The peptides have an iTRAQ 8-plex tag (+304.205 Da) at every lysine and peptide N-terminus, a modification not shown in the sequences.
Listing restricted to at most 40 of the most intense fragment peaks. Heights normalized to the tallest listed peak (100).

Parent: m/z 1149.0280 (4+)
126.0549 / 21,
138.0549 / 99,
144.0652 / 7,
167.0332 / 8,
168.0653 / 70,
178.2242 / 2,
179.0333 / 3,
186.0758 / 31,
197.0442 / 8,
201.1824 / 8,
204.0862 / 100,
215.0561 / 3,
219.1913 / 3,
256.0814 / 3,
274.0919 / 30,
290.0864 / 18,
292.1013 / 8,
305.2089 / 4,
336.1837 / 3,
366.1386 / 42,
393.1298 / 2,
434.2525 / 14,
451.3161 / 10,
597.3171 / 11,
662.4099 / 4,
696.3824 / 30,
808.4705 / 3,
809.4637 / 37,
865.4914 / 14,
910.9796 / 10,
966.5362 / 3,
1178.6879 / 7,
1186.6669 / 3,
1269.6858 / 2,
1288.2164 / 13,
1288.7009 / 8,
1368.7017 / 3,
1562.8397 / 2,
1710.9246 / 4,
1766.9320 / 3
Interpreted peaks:
y1: 451.3161
y3: 662.4099
b1: 434.2525
b2: 597.3171
b3: 696.3824
b4: 809.4637
b12: 1710.9246
HexNAc fragment oxonium: 138.0549
HexNAc fragment oxonium: 144.0652
HexNAc-2H2O oxonium: 168.0653
HexNAc-H2O oxonium: 186.0758
HexNAc oxonium: 204.0862
NeuAc-H2O oxonium: 274.0919
NeuGc-H2O oxonium: 290.0864
NeuAc oxonium: 292.1013
HexHexNAc oxonium: 366.1386
Y0(2+): 1186.6669
Y1(2+): 1288.2164
whole tag: 305.2089
Likeliest peptide: EYVLPSFEVQLTPN[Glycan:HexNAc4Hex5NeuAc1NeuGc1]K, probable, 90%
Theoretical neutral mass: 4592.0922 Da
Backbone bonds with an ion: 6 of 14
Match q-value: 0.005
Protein match: Complement C3 (LOC528040, E1B805)
Location: 231-245
Species: Bos taurus

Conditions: The sample analysed here came from Bos taurus. Digestion of the proteins employed trypsin. Fragment spectra were generated by HCD and measured on LTQ Orbitrap.